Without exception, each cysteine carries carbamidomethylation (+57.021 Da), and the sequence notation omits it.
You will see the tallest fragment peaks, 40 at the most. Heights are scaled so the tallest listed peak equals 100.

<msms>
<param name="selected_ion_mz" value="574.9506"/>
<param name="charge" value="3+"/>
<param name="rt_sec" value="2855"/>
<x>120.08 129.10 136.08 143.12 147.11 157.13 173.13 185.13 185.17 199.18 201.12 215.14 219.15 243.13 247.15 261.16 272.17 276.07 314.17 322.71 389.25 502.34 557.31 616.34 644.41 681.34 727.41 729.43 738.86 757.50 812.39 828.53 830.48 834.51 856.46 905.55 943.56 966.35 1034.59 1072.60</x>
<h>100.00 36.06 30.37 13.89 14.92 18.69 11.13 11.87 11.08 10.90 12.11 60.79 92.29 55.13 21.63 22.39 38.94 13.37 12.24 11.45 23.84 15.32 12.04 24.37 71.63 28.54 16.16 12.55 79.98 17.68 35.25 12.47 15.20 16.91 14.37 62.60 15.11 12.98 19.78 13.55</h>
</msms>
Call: VFDCEEDAIAAIKGGK - very strong
Modified residues: only the fixed ones; Elemental formula: C74H119N19O26S; Calculated mass: 1721.8294 Da; Intensity explained: 60%; Order not fixed by the main ion series: C4-E5
Assignments: 120.08 Imm-F, 129.10 y1-H2O, 147.11 y1, 157.13 int. AI-CO, 185.13 int. AI, 219.15 a2, 247.15 b2, 261.16 y3, 276.07 int. DC, 322.71 y7++, 389.25 y4, 502.34 y5, 644.41 y7, 681.34 y13++, 738.86 y14++, 757.50 y8, 812.39 y15++, 828.53 y9, 943.56 y10, 966.35 b8, 1072.60 y11

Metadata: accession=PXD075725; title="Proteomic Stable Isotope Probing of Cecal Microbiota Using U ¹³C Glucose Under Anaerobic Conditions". Recorded for this sample: organism: mouse cecal microbiota; treatment: 100% U-13C glucose labelling; medium: deoxygenated M9 medium with 0.3 g/L sodium thioglycolate; setting: anaerobic incubation. Protease used: trypsin. Data were collected with HCD fragmentation on Orbitrap Fusion Lumos.